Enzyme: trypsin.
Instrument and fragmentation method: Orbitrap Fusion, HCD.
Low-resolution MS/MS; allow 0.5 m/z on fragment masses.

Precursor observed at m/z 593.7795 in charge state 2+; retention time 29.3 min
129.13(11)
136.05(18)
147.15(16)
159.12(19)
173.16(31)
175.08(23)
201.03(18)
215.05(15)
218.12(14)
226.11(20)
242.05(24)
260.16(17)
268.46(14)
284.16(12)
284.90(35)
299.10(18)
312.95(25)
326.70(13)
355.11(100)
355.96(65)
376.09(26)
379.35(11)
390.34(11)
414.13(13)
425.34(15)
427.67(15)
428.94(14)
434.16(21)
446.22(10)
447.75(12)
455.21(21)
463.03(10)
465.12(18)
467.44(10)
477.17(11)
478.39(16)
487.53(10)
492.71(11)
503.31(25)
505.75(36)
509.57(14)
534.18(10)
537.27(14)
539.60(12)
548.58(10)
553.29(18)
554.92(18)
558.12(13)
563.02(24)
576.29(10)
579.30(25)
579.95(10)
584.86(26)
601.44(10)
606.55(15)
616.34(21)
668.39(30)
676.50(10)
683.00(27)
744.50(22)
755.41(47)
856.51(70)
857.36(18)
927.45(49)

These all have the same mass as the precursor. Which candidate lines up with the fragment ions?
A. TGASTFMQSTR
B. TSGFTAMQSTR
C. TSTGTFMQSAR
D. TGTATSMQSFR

The peptide is TGTATSMQSFR (D).

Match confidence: 99%
What each peak is:
856.51: y7
927.45: y8
755.41: y6
505.75: y9-18^2
668.39: y5
584.86: parent-18^2
175.08: y1
159.12: b2
857.36: y7 isotope
260.16: b3
428.94: y7^2
537.27: y4